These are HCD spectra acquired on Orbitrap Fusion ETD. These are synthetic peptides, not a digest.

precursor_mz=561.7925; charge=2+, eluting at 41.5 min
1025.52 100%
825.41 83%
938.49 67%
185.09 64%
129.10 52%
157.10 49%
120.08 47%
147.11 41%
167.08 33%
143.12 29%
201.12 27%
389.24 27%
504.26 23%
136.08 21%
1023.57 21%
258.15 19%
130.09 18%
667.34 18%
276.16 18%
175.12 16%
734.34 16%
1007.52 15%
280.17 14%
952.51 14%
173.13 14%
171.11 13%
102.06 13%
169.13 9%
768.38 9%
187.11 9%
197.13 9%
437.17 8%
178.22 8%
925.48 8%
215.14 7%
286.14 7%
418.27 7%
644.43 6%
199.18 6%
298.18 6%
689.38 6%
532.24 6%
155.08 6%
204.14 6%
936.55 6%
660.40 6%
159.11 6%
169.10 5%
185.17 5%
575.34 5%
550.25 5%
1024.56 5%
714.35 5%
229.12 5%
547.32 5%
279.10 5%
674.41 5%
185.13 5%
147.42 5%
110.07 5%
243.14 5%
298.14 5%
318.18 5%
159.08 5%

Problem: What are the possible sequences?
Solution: PSLGTYDLEK, very strong, 99%

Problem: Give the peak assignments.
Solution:
* 1025.52 = y9
* 825.41 = y7
* 938.49 = y8
* 185.09 = b2
* 129.10 = y1-H2O
* 157.10 = a2
* 147.11 = y1
* 167.08 = b2-H2O
* 143.12 = internal-LG-CO
* 201.12 = internal-SL
* 389.24 = y3
* 504.26 = y4
* 136.08 = immonium Y
* 258.15 = y2-H2O
* 130.09 = y1-NH3
* 667.34 = y5
* 276.16 = y2
* 734.34 = b7
* 1007.52 = y9-H2O
* 280.17 = b3-H2O
* 173.13 = internal-SL-CO
* 171.11 = internal-LG
* 102.06 = immonium E
* 768.38 = y6
* 437.17 = internal-GTYD
* 215.14 = internal-LE-CO
* 298.18 = b3
* 229.12 = internal-DL
* 279.10 = internal-YD
* 243.14 = internal-LE
* 159.08 = internal-GT

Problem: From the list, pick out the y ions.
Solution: y1, y2, y3, y4, y5, y6, y7, y8 and y9.